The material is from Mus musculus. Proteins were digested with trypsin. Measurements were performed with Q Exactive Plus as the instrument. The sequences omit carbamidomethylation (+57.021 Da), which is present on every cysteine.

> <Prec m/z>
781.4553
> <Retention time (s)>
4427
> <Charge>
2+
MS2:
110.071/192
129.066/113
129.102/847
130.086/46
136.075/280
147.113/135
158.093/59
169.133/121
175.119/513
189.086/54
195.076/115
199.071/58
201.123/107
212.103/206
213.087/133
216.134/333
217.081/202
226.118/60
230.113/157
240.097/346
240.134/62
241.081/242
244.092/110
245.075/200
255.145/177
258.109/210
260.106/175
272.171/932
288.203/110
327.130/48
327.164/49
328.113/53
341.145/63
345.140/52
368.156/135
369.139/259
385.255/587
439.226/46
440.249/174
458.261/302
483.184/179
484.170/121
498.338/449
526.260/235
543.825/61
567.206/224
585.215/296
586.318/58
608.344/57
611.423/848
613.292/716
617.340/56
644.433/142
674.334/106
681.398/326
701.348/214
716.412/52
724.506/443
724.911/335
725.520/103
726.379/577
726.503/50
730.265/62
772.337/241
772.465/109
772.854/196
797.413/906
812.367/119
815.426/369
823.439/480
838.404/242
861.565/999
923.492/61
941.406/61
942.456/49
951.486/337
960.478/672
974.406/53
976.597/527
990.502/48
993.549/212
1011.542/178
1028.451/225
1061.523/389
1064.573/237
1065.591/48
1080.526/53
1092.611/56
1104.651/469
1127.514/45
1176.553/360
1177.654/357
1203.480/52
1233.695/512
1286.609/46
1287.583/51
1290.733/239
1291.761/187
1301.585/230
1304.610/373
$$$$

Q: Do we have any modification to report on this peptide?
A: No modifications to list.

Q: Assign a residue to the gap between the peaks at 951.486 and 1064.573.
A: Taking the difference yields 113.087, in agreement with leucine or isoleucine (L/I), residue mass 113.084.

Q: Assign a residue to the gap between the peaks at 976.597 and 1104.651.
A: The observed gap, 128.054, agrees with the residue mass of glutamine (Q), 128.059.

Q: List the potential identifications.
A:
#1 ISKEQDHIIIIPR: 0.99

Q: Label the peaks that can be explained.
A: 861.57 = y7 | 272.17 = y2 | 611.42 = y5 | 385.26 = y3 | 976.60 = y8 | 175.12 = y1 | 1233.70 = y10 | 1104.65 = y9 | 498.34 = y4 | 724.51 = y6 | 1177.65 = b10 | 240.10 = int. EQ-H2O | 951.49 = b8 | 724.91 = y12++ | 216.13 = int. SK | 681.40 = y11++ | 458.26 = b4 | 838.40 = b7 | 1290.73 = b11 | 1064.57 = b9 | 701.35 = b6 | 258.11 = int. EQ | 110.07 = Imm-H | 255.15 = y2-NH3 | 440.25 = b4-H2O | 230.11 = int. EQ-CO | 244.09 = int. QD | 201.12 = b2 | 543.83 = y9-H2O++ | 923.49 = a8 | 158.09 = y1-NH3 | 586.32 = b5 | 608.34 = y10-H2O++

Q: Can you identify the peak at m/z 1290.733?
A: The ion b11 accounts for m/z 1290.733: the first 11 residues (ISKEQDHIIII), charge 1+.

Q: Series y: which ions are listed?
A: y1, y2, y3, y4, y5, y6, y7, y8, y9, y10, y11 and y12.